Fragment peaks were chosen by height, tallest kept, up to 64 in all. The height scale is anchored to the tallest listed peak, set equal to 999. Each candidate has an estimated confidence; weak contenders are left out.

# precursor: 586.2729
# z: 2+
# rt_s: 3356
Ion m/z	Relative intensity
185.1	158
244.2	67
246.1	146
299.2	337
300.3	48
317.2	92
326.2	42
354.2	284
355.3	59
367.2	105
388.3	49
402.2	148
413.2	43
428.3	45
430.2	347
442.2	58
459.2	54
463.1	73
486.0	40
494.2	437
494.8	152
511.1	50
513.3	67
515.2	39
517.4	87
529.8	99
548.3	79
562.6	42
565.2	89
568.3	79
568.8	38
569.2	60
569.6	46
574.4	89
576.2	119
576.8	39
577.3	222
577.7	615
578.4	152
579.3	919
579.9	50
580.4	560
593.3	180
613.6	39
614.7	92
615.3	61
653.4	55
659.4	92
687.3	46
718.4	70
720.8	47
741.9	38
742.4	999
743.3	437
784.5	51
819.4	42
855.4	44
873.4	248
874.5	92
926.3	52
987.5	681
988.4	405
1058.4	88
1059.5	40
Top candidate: LANMYPDGYK (confidence 0.99)
Modified residues: none
Molecular formula: C53H78N12O16S
Calculated monoisotopic mass: 1170.5379 Da
Intensity explained: 60%
Bonds covered: 6 of 9
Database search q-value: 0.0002
Protein: xanthine dehydrogenase (AB1Y20_010508, A0AB34ISG0)
Species: Prymnesium parvum
Peak identities: 742.4: y(6), 579.3: y(5), 987.5: y(8), 494.2: y(8)(2+), 743.3: y(6)+i, 988.4: y(8)+i, 430.2: b(4), 299.2: b(3), 873.4: y(7), 577.3: precursor-H2O(2+), 593.3: b(5), 185.1: b(2), 402.2: a(4), 576.2: b(5)-NH3, 367.2: y(3), 529.8: y(9)(2+), 874.5: y(7)+i, 1058.4: y(9), 855.4: y(7)-H2O, 413.2: b(4)-NH3, 1059.5: y(9)+i

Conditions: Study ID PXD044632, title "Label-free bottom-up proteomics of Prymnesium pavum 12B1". The biological material was derived from Prymnesium parvum. Sample details: strain: 12B1; material: lyophilized cell pellet; extract: tryptic peptides (urea/SDS lysate). Cleaved with trypsin. Tandem mass spectra were obtained on Orbitrap Fusion by means of CID fragmentation. Fragments were measured at unit resolution, so match them within 0.5 m/z.